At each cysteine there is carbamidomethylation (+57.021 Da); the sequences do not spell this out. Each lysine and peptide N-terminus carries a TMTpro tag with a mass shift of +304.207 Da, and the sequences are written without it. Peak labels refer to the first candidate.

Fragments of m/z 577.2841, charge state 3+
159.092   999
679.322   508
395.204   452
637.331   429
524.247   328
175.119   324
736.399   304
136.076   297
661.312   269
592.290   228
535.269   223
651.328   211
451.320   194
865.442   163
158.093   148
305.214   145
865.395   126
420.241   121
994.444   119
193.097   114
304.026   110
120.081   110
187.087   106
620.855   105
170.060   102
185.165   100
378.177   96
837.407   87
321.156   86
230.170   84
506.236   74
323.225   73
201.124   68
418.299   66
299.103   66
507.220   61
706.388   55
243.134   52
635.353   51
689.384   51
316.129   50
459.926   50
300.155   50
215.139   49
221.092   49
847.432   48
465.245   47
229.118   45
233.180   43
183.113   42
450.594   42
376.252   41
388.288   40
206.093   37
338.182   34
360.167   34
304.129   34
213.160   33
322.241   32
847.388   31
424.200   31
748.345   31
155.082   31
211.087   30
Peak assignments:
175.119	y1 +R
338.182	y2 +Y
395.204	y3 +G
524.247	y4 +E
637.331	y5 +I
736.399	y6 +V
865.442	y7 +E
420.241	b1 +D
535.269	b2 +D
592.290	b3 +G
679.322	b4 +S
865.395	b5 +W
994.444	b6 +E
158.093	y1-NH3
321.156	y2-NH3
378.177	y3-NH3
506.236	y4-H2O
507.220	y4-NH3
847.432	y7-H2O
661.312	b4-H2O
847.388	b5-H2O
651.328	a4
837.407	a5
185.165	VI-CO internal
193.097	GY-CO internal
201.124	EV-CO internal
213.160	VI internal
215.139	IE-CO internal
221.092	GY internal
229.118	EV internal
243.134	IE internal
300.155	IEG internal
316.129	WE internal
136.076	immonium Y
159.092	immonium W
305.214	intact tag
Plausible peptides:
1. DDGSWEVIEGYR | 99%
PTMs: only the fixed ones
Elemental formula: C70[13C]7H113N17[15N]2O26
Matched intensity: 79%
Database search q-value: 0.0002
From protein: Glutamate dehydrogenase 1, mitochondrial (Glud1, P10860)
Residues: 125-136
Taxon: Rattus norvegicus
Order not fixed by the main ion series: none

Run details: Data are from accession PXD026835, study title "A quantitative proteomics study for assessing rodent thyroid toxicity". The sample derives from Rattus norvegicus. Experimental condition: strain: Wistar (RjHan:WI), male; material: liver; fraction: 2. The proteins underwent trypsin digestion. Fragmentation by HCD; spectra measured on Q Exactive HF.